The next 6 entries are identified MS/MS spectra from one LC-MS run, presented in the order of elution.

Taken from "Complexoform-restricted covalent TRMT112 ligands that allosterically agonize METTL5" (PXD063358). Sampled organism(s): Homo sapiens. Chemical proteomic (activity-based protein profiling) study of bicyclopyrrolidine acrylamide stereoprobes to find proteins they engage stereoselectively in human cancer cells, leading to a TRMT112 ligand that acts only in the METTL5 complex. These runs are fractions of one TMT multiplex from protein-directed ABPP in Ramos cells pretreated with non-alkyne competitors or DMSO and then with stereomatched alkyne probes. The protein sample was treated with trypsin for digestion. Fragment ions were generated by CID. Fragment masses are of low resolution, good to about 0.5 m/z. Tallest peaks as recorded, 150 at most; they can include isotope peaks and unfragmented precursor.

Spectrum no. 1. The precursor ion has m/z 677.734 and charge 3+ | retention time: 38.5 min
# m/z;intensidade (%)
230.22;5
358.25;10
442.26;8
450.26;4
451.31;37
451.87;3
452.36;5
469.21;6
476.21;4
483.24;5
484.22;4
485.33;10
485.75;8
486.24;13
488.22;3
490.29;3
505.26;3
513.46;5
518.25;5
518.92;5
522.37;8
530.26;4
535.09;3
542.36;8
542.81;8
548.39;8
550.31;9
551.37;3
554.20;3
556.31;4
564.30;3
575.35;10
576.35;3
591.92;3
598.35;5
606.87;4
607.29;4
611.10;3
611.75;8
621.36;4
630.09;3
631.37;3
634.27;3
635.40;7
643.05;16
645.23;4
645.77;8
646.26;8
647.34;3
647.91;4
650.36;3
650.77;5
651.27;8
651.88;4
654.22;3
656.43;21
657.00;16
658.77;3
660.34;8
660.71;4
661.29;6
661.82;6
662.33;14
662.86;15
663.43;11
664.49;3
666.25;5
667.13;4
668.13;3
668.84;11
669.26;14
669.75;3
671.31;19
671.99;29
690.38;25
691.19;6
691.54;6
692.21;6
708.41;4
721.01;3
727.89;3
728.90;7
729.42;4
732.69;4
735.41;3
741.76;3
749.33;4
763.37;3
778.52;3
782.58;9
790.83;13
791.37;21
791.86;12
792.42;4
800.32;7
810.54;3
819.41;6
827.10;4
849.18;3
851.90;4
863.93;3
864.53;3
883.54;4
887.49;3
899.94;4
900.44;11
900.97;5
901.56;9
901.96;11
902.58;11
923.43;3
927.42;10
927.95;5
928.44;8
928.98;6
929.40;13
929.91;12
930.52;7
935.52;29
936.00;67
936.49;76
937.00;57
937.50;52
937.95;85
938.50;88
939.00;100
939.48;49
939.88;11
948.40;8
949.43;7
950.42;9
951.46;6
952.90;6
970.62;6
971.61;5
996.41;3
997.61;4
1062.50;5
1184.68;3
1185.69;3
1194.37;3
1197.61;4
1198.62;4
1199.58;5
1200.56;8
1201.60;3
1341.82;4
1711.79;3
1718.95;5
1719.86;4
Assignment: [+304.2071]-GNVDEELSK[+304.2071]K[+304.2071] 90%
Fragment matches: 451.31 y1, 476.21 b2, 485.75 y3²⁺, 522.37 b7-H2O²⁺, 542.36 y4²⁺, 575.35 b3, 576.35 b3 iso1, 662.33 a4 or y6-H2O²⁺, 671.31 y6²⁺, 690.38 b4, 691.19 b4 iso1, 778.52 y8²⁺, 790.83 b9²⁺, 819.41 b5, 883.54 y2, 948.40 b6, 970.62 y3, 971.61 y3 iso1, 1341.82 y6

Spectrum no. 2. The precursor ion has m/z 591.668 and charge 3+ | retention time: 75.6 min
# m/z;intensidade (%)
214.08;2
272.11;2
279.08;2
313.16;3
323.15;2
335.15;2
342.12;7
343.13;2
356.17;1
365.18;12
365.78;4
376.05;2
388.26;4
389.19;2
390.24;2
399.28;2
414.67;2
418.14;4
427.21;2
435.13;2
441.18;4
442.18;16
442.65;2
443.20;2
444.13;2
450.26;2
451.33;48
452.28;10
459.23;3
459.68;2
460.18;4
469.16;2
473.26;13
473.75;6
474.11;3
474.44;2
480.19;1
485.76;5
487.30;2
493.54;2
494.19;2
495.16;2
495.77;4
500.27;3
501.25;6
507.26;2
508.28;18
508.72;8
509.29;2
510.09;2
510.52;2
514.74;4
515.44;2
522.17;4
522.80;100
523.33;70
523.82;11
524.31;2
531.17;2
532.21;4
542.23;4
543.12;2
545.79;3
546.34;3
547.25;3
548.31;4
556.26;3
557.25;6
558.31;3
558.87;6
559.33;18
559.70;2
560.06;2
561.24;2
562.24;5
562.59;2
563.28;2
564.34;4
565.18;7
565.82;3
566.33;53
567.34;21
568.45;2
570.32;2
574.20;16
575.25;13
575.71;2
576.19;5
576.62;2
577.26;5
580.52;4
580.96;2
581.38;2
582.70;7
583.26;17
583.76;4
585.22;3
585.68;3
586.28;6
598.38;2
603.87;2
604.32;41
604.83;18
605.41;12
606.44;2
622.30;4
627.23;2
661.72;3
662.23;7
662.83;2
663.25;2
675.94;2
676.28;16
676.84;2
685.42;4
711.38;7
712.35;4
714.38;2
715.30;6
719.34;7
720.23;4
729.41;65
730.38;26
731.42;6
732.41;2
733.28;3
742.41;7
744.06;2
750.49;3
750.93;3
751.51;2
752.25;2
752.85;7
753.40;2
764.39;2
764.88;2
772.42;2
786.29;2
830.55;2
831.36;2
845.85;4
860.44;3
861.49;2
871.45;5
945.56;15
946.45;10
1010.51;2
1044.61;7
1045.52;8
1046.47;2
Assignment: [+304.2071]-ISVPEDVYDK[+304.2071] 99%
Fragment matches: 365.18 y3²⁺, 451.33 y1, 452.28 y1 iso1, 473.26 b6²⁺, 522.80 b7²⁺, 548.31 y2-H2O, 566.33 y2, 567.34 y2 iso1, 604.32 b8²⁺ or b3, 711.38 y3-H2O, 729.41 y3, 730.38 y3 iso1, 830.55 b5, 945.56 b6, 946.45 b6 iso1, 1044.61 b7

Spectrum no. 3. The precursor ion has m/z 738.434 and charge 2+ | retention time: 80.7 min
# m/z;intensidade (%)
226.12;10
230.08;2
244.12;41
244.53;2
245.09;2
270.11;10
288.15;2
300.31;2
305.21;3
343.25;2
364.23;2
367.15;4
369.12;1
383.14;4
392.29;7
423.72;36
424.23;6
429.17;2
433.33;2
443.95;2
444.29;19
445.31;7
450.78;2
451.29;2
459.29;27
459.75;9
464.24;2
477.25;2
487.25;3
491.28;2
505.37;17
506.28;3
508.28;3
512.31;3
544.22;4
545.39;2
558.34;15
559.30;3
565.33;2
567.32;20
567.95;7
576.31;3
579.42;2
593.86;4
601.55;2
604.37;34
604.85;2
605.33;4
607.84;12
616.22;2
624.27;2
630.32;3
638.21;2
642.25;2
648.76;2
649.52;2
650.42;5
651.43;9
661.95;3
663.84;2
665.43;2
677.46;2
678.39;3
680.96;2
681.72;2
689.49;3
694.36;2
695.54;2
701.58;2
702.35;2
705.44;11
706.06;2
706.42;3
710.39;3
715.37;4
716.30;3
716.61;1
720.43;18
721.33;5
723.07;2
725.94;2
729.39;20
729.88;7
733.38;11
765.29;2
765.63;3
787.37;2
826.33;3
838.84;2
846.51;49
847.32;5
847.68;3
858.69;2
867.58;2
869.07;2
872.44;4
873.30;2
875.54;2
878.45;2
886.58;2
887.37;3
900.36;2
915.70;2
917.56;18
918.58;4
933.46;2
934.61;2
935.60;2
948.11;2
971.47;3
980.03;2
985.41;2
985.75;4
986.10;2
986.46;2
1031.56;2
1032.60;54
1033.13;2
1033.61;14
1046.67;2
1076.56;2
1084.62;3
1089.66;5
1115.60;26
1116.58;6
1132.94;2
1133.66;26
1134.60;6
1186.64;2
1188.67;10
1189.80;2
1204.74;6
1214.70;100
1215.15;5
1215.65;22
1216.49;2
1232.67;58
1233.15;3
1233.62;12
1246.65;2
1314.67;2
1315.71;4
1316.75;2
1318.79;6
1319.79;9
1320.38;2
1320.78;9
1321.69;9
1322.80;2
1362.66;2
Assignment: [+304.2071]-SINQGLDRLR 90%
Fragment matches: 270.11 y2-H2O, 288.15 y2, 392.29 b1, 444.29 y3, 445.31 y3 iso1, 487.25 b2-H2O, 505.37 b2, 506.28 b2 iso1, 559.30 y4, 651.43 b9²⁺, 787.37 b5-NH3, 917.56 b6, 918.58 b6 iso1, 971.47 y8, 1032.60 b7, 1084.62 y9, 1188.67 b8, 1189.80 b8 iso1

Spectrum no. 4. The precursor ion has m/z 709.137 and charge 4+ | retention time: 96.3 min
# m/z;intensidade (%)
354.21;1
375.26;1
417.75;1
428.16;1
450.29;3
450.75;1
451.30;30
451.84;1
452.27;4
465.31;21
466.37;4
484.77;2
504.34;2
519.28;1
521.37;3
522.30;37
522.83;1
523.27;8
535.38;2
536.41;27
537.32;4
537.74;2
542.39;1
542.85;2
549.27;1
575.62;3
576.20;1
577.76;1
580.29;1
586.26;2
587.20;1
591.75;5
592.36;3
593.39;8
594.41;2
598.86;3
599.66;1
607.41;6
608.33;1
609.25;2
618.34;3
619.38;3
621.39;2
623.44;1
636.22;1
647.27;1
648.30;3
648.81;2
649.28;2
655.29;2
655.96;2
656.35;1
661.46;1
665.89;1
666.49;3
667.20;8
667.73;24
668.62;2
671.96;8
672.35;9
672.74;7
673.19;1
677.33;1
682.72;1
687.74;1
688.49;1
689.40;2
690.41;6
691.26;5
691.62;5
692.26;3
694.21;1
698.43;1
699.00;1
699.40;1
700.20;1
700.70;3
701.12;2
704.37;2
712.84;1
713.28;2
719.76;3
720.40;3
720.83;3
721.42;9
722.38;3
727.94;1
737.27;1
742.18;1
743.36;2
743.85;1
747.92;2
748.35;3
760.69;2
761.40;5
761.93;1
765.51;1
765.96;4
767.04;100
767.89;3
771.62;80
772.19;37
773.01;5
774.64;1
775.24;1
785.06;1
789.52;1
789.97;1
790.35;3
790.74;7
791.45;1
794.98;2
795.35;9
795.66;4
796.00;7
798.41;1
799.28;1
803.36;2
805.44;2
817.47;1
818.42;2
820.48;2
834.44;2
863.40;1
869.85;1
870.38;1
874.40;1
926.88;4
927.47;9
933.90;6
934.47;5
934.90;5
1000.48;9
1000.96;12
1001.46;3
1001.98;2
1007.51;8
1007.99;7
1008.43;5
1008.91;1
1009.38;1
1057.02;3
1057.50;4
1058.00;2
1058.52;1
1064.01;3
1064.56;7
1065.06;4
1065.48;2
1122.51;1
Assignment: [+304.2071]-LGEHNIEVLEGNEQFINAAK[+304.2071] 90%
Fragment matches: 451.30 y1, 522.30 y2, 593.39 y3, 594.41 y3 iso1

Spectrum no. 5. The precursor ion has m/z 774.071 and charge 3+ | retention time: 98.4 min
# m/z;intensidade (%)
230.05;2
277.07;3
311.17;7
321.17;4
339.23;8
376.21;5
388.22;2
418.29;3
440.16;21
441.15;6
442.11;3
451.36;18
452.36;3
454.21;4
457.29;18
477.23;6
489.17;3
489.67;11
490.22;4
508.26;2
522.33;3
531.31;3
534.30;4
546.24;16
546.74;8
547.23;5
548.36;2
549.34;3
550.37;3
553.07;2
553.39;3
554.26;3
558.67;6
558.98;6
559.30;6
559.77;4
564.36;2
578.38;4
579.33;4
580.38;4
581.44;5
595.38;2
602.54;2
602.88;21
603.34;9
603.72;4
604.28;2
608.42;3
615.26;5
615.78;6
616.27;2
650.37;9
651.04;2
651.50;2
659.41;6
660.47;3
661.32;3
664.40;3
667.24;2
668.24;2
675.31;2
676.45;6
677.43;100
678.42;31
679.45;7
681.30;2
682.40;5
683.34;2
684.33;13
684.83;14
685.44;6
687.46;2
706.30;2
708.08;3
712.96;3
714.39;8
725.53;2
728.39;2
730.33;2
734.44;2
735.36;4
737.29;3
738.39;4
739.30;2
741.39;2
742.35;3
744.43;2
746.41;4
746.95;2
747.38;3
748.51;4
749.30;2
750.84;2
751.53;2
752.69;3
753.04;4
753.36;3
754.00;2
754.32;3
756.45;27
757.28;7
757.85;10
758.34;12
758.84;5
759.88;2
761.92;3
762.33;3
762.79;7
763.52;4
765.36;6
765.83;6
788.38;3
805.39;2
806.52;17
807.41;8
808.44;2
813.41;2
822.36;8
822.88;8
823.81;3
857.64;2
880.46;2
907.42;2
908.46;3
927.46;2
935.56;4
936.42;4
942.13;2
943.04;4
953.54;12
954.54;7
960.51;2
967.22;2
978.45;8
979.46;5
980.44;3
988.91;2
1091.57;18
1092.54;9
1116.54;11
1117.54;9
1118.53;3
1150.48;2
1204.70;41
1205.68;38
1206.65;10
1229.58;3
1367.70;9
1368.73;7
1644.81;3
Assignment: [+304.2071]-MIDAGDALIYM[+15.9949]EPEK[+304.2071] 99%
Fragment matches: 339.23 y3²⁺, 451.36 y1, 452.36 y1 iso1, 489.67 b7²⁺, 531.31 b2-H2O, 546.24 b8²⁺, 549.34 b2, 580.38 y2, 602.88 b9²⁺, 659.41 y3-H2O, 664.40 b3, 677.43 y3, 678.42 y3 iso1, 684.83 b10²⁺, 735.36 b4, 758.34 b11²⁺, 806.52 y4, 807.41 y4 iso1, 822.88 b12²⁺, 907.42 b6, 943.04 y14²⁺, 953.54 y5, 954.54 y5 iso1, 978.45 b7, 979.46 b7 iso1, 1091.57 b8, 1092.54 b8 iso1, 1116.54 y6, 1117.54 y6 iso1, 1204.70 b9, 1205.68 b9 iso1, 1229.58 y7, 1367.70 b10, 1368.73 b10 iso1

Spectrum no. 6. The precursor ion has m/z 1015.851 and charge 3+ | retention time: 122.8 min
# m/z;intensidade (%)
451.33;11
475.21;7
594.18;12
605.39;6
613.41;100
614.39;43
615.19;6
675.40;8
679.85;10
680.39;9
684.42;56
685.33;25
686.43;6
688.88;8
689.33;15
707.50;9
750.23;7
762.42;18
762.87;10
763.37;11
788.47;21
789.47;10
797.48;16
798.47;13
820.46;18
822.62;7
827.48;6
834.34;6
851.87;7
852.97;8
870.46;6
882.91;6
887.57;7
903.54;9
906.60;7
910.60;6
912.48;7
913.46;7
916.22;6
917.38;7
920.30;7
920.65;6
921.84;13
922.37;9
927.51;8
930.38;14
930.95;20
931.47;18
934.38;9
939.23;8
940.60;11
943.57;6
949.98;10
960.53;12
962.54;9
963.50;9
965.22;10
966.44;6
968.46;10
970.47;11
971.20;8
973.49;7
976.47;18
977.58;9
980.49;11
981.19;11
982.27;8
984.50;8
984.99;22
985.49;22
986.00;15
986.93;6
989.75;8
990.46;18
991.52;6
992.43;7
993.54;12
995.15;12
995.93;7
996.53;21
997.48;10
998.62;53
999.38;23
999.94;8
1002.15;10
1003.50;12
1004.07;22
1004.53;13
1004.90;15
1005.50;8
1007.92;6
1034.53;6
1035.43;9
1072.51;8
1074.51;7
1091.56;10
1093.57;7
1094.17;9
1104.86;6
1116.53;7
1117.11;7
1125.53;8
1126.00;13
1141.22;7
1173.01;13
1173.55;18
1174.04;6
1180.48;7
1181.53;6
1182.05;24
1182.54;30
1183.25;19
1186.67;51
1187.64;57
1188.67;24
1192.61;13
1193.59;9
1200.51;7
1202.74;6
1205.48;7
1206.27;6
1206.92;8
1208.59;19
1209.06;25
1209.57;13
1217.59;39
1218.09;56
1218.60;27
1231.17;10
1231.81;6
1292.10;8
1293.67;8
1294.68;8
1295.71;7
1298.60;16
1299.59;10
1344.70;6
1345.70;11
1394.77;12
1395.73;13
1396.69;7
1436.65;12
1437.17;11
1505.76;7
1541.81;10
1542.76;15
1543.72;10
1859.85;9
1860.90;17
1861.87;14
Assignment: [+304.2071]-EGIAISDTTTTFC[+57.0215]GTPEYLAPEVIR 99%
Fragment matches: 613.41 y5, 614.39 y5 iso1, 675.40 b4, 684.42 y6, 685.33 y6 iso1, 788.47 b5, 789.47 b5 iso1, 797.48 y7, 927.51 y16²⁺, 930.38 b15²⁺, 943.57 y8-NH3, 960.53 y8, 990.46 b7, 991.52 b7 iso1, 1091.56 b8, 1186.67 y10, 1192.61 b9, 1193.59 b9 iso1, 1217.59 b20²⁺, 1293.67 b10, 1294.68 b10 iso1, 1344.70 y12, 1394.77 b11, 1541.81 b12, 1859.85 b15